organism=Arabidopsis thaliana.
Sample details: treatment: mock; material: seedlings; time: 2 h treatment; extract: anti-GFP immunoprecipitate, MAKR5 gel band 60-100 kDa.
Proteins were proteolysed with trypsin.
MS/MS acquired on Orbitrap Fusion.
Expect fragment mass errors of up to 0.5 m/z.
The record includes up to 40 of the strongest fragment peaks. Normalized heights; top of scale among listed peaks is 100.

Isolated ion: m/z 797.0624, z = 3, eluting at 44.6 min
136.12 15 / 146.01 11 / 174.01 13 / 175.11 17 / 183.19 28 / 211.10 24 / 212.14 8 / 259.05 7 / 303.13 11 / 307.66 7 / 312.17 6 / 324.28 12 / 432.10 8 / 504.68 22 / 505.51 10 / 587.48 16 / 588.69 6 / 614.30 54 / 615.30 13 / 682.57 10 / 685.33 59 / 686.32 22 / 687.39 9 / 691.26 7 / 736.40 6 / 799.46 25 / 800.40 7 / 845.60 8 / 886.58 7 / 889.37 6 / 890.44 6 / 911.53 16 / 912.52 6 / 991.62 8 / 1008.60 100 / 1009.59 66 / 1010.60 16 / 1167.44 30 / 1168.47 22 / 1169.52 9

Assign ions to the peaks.
175.11: y1, 259.05: y4^2, 614.30: y5, 307.66: y5^2, 685.33: y6, 911.53: y8, 1008.60: y9, 174.01: b1, 303.13: b2, 432.10: b3, 324.28: b5^2, 889.37: b7, 1167.44: b9, 691.26: b11^2, 991.62: y9-17, 682.57: b11-18^2, 146.01: a1, 136.12: imm(Y), 615.30: y5 M+1, 686.32: y6 M+1, 912.52: y8 M+1, 1009.59: y9 M+1, 1168.47: b9 M+1

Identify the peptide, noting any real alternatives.
(+42.01)-MEESKQNYDLTPLIAPNLDR
Reliability: high

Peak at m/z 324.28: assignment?
Peak at m/z 324.28, assigned b5^2: the first 5 residues (MEESK), charge 2+.

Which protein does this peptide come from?
Eukaryotic translation initiation factor 3 subunit E (TIF3E1, Q9C5Z3), residues 1 to 20.

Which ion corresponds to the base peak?
The ion at m/z 1008.60 is y9, corresponding to the last 9 residues (PLIAPNLDR), charge 1+.

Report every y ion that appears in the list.
y1, y4, y5, y6, y8 and y9.